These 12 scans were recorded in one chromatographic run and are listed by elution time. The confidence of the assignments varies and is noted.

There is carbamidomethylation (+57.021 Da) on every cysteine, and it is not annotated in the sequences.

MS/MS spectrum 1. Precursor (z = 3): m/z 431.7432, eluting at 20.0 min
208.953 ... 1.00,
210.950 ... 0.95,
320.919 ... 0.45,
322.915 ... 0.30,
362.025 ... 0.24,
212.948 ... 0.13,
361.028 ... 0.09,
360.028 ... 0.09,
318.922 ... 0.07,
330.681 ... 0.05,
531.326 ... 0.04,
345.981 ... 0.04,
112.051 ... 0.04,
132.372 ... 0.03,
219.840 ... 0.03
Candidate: no confident match

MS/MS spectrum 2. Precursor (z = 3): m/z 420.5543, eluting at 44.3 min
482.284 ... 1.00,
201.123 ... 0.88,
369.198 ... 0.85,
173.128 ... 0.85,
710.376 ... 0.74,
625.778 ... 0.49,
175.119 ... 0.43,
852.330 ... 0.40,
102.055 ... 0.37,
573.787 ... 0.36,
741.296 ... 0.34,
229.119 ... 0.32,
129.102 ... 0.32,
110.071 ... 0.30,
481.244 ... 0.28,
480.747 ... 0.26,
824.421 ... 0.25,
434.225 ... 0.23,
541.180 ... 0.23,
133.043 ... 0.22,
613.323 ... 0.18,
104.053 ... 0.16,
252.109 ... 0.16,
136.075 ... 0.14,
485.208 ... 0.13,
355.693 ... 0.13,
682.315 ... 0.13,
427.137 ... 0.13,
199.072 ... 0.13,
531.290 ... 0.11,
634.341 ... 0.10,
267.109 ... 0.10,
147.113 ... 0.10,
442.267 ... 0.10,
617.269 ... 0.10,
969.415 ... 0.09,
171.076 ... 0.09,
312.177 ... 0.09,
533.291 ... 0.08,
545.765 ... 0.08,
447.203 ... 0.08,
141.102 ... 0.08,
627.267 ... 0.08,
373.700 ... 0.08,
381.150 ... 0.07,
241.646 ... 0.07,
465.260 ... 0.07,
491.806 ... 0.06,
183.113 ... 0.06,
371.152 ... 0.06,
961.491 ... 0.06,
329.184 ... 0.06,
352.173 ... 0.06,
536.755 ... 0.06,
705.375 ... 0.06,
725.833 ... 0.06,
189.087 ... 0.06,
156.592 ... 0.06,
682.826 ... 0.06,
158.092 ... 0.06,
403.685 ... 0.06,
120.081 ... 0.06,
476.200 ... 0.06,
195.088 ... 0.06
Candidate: no confident match
Part of the spectrum fits: VESLCEHNPMLGHR, 4+, precursor 420.45. Ions: 175.119 = y1+ | 229.119 = b2+ | 312.177 = y2+ | 369.198 = y3+ | 482.284 = y4+ | 613.323 = y5+ | 710.376 = y6+ | 824.421 = y7+ | 969.415 = b8+

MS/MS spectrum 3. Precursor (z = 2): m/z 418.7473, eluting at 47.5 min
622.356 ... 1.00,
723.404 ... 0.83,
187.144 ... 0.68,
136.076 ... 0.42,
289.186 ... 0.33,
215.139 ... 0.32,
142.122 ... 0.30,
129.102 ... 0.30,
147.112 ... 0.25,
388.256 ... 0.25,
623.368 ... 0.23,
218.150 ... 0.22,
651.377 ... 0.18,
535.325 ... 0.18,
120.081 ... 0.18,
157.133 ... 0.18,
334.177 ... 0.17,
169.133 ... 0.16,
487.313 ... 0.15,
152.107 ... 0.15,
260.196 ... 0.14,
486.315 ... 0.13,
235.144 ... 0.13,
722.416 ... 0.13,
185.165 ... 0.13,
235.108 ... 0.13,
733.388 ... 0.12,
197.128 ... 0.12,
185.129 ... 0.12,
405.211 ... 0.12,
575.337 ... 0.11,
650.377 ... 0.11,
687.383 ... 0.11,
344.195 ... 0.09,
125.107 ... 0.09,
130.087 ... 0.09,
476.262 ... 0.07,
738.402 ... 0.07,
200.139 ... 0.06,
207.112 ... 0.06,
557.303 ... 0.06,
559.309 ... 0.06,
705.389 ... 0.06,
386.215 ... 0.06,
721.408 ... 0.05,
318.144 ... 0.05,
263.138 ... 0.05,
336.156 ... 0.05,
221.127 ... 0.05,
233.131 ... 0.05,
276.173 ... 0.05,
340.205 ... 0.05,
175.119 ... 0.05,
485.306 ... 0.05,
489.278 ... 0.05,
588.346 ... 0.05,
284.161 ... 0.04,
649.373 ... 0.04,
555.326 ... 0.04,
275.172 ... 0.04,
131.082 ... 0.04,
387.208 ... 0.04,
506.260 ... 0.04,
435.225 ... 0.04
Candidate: LTSFVAAK
How sure: 99%
Close rivals: nothing close
Elemental formula: C39H65N9O11
Calculated monoisotopic mass: 835.4804 Da
Error: -0.4 ppm
Backbone bonds with an ion: 7 of 7
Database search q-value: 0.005
Marked peaks: 622.356 = y6+ | 723.404 = y7+ | 187.144 = a2+ | 289.186 = y3+ | 215.139 = b2+ | 129.102 = y1-H2O+ | 147.112 = y1+ | 388.256 = y4+ | 218.150 = y2+ | 535.325 = y5+ | 120.081 = immonium F | 334.177 = int(SFV) | 235.108 = int(SF) | 197.128 = b2-H2O+ | 405.211 = int(SFVA) | 130.087 = y1-NH3+ | 200.139 = y2-H2O+ | 207.112 = int(SF-CO) | 705.389 = y7-H2O+ | 318.144 = int(TSF-H2O) | 336.156 = int(TSF) | 284.161 = b3-H2O+ | 435.225 = int(TSFV)

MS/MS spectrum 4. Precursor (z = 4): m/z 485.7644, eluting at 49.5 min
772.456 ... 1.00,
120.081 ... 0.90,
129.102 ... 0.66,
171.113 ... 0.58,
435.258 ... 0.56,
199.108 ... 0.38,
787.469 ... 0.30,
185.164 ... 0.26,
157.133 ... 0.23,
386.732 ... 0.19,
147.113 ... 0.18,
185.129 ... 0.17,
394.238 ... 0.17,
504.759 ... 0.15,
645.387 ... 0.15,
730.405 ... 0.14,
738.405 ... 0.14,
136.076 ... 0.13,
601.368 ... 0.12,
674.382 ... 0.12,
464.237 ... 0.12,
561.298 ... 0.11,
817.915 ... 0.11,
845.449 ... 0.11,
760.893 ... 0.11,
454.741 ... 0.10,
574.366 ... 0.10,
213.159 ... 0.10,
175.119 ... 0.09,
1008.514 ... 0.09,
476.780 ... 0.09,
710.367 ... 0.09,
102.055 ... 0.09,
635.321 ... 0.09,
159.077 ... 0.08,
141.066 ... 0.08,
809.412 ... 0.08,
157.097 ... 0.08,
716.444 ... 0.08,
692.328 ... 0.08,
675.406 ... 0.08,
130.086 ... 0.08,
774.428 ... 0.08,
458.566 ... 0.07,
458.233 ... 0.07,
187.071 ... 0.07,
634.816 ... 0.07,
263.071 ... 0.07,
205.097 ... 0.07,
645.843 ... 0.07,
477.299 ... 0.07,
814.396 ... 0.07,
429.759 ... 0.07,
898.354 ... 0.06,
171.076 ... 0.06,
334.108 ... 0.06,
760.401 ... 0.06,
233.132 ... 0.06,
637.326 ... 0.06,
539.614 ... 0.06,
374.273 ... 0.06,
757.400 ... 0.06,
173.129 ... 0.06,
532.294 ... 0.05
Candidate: no confident match

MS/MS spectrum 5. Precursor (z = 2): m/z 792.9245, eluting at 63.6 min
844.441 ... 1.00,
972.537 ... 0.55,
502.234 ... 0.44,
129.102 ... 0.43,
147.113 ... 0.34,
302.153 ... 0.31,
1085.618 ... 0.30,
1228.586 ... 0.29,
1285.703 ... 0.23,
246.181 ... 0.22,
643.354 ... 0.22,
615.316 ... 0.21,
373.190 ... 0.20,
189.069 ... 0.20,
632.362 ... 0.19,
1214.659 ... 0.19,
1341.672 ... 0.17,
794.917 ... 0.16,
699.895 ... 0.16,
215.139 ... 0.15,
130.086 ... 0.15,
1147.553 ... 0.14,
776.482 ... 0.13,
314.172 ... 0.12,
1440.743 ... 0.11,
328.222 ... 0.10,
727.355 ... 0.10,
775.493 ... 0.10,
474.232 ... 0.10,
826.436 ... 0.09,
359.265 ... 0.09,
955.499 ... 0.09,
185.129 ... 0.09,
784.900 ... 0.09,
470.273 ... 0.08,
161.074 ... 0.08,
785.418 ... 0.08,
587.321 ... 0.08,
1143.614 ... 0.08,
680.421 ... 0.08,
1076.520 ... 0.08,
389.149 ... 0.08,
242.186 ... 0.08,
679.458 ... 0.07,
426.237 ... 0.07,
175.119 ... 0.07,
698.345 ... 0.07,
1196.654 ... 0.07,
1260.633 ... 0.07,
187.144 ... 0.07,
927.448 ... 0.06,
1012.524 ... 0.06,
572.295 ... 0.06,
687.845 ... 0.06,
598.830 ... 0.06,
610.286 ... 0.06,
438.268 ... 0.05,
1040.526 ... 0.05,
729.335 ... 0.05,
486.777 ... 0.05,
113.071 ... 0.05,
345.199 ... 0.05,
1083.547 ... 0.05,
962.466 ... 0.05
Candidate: unassigned

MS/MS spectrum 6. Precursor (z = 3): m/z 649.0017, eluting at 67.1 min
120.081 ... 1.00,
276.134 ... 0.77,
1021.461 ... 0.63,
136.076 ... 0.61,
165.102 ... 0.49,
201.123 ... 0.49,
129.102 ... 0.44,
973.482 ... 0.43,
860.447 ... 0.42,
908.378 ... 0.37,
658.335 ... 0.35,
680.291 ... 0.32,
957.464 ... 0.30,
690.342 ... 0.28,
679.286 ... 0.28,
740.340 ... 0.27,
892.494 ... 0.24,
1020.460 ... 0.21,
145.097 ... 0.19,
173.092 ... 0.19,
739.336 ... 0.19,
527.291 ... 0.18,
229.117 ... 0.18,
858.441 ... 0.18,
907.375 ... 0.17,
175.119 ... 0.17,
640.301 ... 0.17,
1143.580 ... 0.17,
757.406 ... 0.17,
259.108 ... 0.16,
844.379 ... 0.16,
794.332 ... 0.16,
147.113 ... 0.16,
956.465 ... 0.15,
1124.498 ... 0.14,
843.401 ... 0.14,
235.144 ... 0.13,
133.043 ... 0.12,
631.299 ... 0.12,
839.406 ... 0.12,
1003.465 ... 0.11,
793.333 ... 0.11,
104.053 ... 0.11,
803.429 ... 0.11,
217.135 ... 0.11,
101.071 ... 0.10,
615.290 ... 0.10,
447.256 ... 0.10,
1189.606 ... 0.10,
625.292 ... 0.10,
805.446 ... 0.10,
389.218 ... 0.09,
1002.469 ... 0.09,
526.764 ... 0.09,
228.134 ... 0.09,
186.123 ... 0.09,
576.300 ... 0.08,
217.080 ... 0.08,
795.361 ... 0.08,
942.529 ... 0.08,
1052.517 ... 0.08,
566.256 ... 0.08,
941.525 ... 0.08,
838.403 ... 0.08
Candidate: not identified
Part of the spectrum fits: FQLNNPM[Oxidation]MER, 2+, precursor 648.30. Ions: 175.119 = y1+ | 276.134 = b2+ | 389.218 = b3+ | 679.286 = y5+ | 793.333 = y6+ | 907.375 = y7+ | 1020.460 = y8+

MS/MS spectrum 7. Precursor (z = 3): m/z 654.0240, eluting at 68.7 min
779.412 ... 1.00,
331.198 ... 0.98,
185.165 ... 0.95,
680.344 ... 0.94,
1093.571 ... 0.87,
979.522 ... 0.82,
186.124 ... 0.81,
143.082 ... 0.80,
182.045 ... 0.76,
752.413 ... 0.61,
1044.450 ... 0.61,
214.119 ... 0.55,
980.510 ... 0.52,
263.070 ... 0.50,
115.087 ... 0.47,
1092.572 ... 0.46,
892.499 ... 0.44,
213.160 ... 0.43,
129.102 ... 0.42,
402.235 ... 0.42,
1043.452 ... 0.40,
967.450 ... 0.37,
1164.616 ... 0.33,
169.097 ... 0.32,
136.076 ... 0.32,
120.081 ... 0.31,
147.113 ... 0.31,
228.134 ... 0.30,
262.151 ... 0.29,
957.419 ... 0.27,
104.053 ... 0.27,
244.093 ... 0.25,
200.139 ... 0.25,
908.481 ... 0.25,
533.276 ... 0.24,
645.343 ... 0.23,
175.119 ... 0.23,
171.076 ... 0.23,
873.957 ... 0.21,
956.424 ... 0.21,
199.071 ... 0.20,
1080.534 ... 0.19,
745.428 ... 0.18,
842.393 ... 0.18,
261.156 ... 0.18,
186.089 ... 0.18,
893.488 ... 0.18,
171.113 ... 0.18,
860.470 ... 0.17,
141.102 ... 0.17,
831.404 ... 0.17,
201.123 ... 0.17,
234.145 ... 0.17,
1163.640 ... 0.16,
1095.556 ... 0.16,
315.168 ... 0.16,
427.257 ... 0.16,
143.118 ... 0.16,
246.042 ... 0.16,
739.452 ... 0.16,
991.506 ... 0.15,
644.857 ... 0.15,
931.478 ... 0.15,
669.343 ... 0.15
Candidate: no peptide assigned
Part of the spectrum fits: AAANSLVFMAPSK, 2+, precursor 653.84. Ions: 143.082 = b2+ | 147.113 = y1+ | 214.119 = b3+ | 234.145 = y2+ | 331.198 = y3+ | 402.235 = y4+ | 533.276 = y5+ | 680.344 = y6+ | 779.412 = y7+ | 892.499 = y8+ | 979.522 = y9+ | 1093.571 = y10+

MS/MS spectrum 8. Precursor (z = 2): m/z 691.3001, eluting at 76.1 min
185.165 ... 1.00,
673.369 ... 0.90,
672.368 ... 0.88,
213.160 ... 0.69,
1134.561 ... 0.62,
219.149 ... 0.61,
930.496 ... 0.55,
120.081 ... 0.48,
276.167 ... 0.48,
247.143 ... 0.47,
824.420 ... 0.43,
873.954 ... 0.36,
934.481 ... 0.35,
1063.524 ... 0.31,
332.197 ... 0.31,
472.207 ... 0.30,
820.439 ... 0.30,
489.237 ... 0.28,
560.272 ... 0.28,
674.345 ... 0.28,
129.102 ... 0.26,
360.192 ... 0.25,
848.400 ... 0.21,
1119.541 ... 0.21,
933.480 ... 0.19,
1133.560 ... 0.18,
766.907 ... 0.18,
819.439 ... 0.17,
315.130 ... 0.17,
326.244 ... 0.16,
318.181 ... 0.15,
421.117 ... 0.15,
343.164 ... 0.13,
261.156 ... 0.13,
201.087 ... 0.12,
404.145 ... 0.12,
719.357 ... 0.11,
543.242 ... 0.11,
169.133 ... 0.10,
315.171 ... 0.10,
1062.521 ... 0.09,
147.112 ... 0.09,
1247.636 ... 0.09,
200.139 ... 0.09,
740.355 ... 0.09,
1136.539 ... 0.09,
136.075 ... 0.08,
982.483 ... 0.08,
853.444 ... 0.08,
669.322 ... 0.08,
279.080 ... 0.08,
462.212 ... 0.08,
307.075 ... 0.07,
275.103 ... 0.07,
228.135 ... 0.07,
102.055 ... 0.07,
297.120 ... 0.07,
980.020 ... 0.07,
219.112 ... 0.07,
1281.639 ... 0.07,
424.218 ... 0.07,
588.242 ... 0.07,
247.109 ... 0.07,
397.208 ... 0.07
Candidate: unassigned
Part of the spectrum fits: LVLVDSVVKHELASSAYNK, 3+, precursor 691.38. Ions: 147.112 = y1+ | 213.160 = b2+ | 261.156 = y2+ | 326.244 = b3+ | 424.218 = y3+ | 669.322 = y6+ | 740.355 = y7+ | 853.444 = y8+ | 982.483 = y9+ | 1119.541 = y10+ | 1247.636 = y11+

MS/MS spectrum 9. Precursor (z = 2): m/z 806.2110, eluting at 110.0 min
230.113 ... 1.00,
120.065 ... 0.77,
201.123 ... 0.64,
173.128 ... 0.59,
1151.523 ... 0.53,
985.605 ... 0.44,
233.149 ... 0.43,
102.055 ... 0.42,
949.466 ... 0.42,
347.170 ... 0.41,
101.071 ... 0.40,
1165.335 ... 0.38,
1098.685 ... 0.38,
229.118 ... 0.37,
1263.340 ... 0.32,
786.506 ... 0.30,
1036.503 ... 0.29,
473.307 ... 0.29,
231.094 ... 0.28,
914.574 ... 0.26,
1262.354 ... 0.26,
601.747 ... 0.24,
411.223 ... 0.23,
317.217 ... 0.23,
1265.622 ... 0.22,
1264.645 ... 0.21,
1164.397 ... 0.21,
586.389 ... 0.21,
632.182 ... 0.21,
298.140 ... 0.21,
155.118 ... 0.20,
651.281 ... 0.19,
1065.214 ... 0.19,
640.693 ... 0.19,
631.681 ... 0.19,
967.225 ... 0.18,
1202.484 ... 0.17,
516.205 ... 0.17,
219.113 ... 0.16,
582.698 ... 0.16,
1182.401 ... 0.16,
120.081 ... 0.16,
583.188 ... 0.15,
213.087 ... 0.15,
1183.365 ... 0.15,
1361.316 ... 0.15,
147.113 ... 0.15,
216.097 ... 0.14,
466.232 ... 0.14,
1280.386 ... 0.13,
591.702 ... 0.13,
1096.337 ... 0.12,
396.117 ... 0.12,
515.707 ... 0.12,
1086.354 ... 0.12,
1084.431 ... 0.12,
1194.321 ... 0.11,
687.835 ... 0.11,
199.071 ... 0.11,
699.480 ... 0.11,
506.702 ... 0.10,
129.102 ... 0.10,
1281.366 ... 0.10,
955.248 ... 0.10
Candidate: no peptide assigned
Part of the spectrum fits: TNDNAGDGTTTATVLAQSIIGVGLK, 3+, precursor 806.42. Ions: 147.113 = y1+ | 216.097 = b2+ | 317.217 = y3+ | 473.307 = y5+ | 516.205 = b5+ | 586.389 = y6+ | 699.480 = y7+ | 786.506 = y8+ | 985.605 = y10+ | 1098.685 = y11+

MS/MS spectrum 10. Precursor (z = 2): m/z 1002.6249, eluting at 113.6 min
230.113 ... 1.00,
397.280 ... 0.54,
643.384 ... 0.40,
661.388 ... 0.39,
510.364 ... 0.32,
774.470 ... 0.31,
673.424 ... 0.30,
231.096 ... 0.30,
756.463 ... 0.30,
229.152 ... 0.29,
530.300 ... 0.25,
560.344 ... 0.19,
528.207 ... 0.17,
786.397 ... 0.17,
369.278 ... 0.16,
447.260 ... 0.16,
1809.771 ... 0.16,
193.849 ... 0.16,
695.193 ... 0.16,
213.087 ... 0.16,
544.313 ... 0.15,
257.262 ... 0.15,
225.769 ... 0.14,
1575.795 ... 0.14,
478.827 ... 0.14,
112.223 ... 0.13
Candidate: IVIAEVITKGLNHSIIKR
How sure: 50%
Close rivals: nothing close
Marked peaks: 397.280 = b4+

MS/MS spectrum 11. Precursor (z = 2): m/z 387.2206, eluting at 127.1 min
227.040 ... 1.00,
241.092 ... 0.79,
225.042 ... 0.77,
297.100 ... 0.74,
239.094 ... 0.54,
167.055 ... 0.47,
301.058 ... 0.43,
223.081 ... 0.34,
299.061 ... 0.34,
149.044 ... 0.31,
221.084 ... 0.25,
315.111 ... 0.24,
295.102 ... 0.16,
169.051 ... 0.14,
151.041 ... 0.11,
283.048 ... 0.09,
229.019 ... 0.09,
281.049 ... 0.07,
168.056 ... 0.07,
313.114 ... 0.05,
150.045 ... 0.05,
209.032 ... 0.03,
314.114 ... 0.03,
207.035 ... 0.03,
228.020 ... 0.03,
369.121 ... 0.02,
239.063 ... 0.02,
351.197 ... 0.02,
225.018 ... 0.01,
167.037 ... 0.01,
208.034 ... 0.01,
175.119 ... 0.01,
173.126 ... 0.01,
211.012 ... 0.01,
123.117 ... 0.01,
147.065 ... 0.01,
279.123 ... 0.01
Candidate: unidentified

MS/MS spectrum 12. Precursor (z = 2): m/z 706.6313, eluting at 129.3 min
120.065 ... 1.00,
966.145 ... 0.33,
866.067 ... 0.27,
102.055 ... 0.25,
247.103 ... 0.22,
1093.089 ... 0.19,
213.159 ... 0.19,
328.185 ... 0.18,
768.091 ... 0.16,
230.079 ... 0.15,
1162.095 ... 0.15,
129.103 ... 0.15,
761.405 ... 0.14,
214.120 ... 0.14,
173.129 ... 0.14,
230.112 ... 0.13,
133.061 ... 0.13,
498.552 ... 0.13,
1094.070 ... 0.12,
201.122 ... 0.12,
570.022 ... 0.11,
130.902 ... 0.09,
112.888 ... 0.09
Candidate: not identified

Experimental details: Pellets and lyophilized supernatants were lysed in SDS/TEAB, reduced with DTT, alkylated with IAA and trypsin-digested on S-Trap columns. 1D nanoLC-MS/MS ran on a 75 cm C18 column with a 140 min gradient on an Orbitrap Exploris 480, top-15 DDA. Digestion of the proteins employed trypsin. Setup: Orbitrap Exploris 480, HCD.